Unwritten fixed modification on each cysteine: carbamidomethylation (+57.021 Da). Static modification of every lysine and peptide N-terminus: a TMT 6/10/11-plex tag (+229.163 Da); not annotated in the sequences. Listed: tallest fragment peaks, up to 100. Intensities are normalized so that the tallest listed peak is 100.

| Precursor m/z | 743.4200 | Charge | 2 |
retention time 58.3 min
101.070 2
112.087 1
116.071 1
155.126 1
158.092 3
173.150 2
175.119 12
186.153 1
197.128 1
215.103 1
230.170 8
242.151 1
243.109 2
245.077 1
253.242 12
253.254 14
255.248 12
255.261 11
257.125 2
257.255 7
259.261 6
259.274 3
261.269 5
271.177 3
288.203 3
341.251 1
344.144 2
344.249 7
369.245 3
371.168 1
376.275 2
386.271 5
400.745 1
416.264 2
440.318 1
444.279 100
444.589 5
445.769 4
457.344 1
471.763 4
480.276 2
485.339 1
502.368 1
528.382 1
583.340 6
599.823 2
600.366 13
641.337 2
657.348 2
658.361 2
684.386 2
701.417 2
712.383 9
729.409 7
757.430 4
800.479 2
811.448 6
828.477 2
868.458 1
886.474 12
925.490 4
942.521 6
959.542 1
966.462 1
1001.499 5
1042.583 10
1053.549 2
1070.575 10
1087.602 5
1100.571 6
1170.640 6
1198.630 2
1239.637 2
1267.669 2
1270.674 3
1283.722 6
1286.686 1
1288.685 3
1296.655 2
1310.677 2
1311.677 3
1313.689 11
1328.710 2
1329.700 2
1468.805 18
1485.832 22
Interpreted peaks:
- 175.119: y1 +R
- 288.203: y2 +L
- 416.264: y3 +Q
- 658.361: y5 +NQ
- 757.430: y6 +V
- 886.474: y7 +E
- 1001.499: y8 +D
- 1100.571: y9 +V
- 386.271: b1 +R
- 485.339: b2 +V
- 600.366: b3 +D
- 729.409: b4 +E
- 828.477: b5 +V
- 942.521: b6 +N
- 471.763: b6++
- 1070.575: b7 +Q
- 1198.630: b8 +Q
- 599.823: b8++
- 158.092: y1-NH3
- 271.177: y2-NH3
- 641.337: y5-NH3
- 868.458: y7-H2O
- 583.340: b3-NH3
- 712.383: b4-NH3
- 811.448: b5-NH3
- 925.490: b6-NH3
- 1053.549: b7-NH3
- 457.344: a2
- 701.417: a4
- 800.479: a5
- 1042.583: a7
- 1170.640: a8
- 1485.832: precursor
- 344.144: int(VDE)
- 371.168: int(NQQ)
- 101.070: imm(Q)
- 112.087: imm(R-NH3)
- 230.170: intact tag
Best match: RVDEVNQQLR, probability 0.99
Backbone bonds with an ion: 9 of 9 | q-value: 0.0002 | Protein's organism: Mytilus galloprovincialis | Precursor neutral mass: 1484.825 Da

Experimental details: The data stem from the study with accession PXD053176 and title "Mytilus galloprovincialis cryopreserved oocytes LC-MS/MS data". The sample was sourced from Mytilus galloprovincialis. Digested with trypsin. Instrument = LTQ Orbitrap Elite.